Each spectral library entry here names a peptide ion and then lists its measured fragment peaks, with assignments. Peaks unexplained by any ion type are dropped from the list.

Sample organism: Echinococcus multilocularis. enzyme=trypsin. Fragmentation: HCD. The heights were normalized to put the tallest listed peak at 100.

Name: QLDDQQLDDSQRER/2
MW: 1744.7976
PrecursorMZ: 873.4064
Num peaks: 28
175.119 59 y1
214.155 21 a2
225.123 9 b2-NH3
231.059 7 DD internal
304.161 12 y2
339.165 11 b3-H2O
340.152 11 b3-NH3
454.193 25 b4-H2O
455.181 14 b4-NH3
472.200 14 b4
582.257 19 b5-H2O
583.237 15 b5-NH3
600.262 16 b5
629.291 22 y10-NH3²⁺
637.803 44 y10²⁺
658.329 14 y5-NH3
675.354 62 y5
686.809 8 y11-NH3²⁺
695.324 39 y11²⁺
772.366 9 y6-H2O
773.356 15 y6-NH3
790.379 43 y6
824.382 8 b7-NH3
864.399 49 p-H2O²⁺
864.895 100 p-NH3²⁺
888.380 19 y7-NH3
1001.458 13 y8-NH3
1053.455 13 b9-H2O
How sure: 99%

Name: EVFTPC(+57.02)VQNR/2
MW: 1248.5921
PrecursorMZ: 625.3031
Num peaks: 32
102.055 4 a1
120.081 64 imm(F)
175.119 7 y1
201.123 45 a2
211.107 9 b2-H2O
221.128 14 FT-CO internal
229.118 24 b2
230.095 3 PC(+57.02)-CO internal
231.114 3 FT-H2O internal
249.124 14 FT internal
258.091 7 PC(+57.02) internal
272.136 2 y2-NH3
289.162 3 y2
357.159 3 PC(+57.02)V internal
358.176 8 b3-H2O
376.187 5 b3
378.675 2 y6-NH3²⁺
387.189 35 y6²⁺
400.195 2 y3-NH3
417.221 7 y3
437.715 3 y7²⁺
459.224 6 b4-H2O
502.241 3 y8-H2O²⁺
516.290 10 y4
599.261 1 PC(+57.02)VQN internal
676.321 16 y5
756.348 5 y6-NH3
773.372 100 y6
874.418 19 y7
1003.471 2 y8-H2O
1004.466 2 y8-NH3
1021.487 24 y8
How sure: 99%

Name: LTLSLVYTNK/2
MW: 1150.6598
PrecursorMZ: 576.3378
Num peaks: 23
84.081 25 imm(K-NH3)
86.097 100 imm(L/I)
87.056 5 imm(N)
129.102 30 y1-H2O
130.087 10 y1-NH3
136.076 54 imm(Y)
147.113 15 y1
173.129 11 LS-CO internal
183.113 7 LS-H2O internal
187.144 30 a2
197.128 15 b2-H2O
201.123 16 LS internal
215.139 19 b2
261.155 10 y2
300.192 5 SLV internal
310.212 5 b3-H2O
362.204 14 y3
397.245 5 b4-H2O
525.265 16 y4
624.335 9 y5
737.420 5 y6
824.452 11 y7
937.538 6 y8
How sure: 99%

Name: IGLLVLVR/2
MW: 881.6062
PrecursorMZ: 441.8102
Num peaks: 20
72.081 2 imm(V)
86.097 100 imm(L/I)
143.118 4 a2
171.113 12 b2
175.119 12 y1
185.165 3 LV-CO internal
199.180 6 LL-CO internal
213.160 4 LV internal
227.175 3 LL internal
257.161 3 y2-NH3
274.187 4 y2
284.197 12 b3
326.243 2 LLV internal
370.244 2 y3-NH3
383.265 2 GLLV internal
387.271 10 y3
486.340 23 y4
599.424 19 y5
712.507 5 y6
769.529 17 y7
How sure: 99%